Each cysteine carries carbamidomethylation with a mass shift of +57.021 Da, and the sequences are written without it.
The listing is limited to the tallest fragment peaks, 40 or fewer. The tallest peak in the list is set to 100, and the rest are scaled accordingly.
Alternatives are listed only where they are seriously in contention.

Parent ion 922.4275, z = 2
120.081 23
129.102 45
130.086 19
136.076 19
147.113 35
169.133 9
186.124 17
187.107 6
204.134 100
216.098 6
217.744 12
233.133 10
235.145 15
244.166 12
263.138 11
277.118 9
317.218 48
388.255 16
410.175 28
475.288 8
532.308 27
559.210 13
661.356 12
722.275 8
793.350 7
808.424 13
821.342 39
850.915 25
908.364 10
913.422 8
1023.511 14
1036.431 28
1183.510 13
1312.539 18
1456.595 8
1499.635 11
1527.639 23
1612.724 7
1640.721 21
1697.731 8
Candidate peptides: {"[Formyl]-DSGRDYVSQFEGSALGK": 0.70, "DS[Formyl]GRDYVSQFEGSALGK": 0.15}
These differ only in where the modification sits.
Protein: Apolipoprotein A-I (APOA1, P02647); Observed mass: 1842.840 Da
Annotation for the first candidate:
- y1, 147.11
- y2, 204.13
- y3, 317.22
- y4, 388.26
- y5, 475.29
- y6, 532.31
- y7, 661.36
- y8, 808.42
- y10, 1023.51
- y16^2, 850.92
- b5, 559.21
- b6, 722.28
- b7, 821.34
- b9, 1036.43
- b10, 1183.51
- b11, 1312.54
- b13, 1456.60
- b14, 1527.64
- b15, 1640.72
- b16, 1697.73
- y1-H2O, 129.10
- y1-NH3, 130.09
- y2-H2O, 186.12
- y2-NH3, 187.11
- a7, 793.35
- a14, 1499.64
- a15, 1612.72
- precursor-H2O^2, 913.42
- SQ internal, 216.10
- YV-CO internal, 235.15
- YV internal, 263.14
- FE internal, 277.12
- imm(F), 120.08
- imm(Y), 136.08

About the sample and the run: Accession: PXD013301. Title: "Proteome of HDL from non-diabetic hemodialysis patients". The sample was taken from Homo sapiens. The proteins had been digested by trypsin. Acquisition was done on Q Exactive.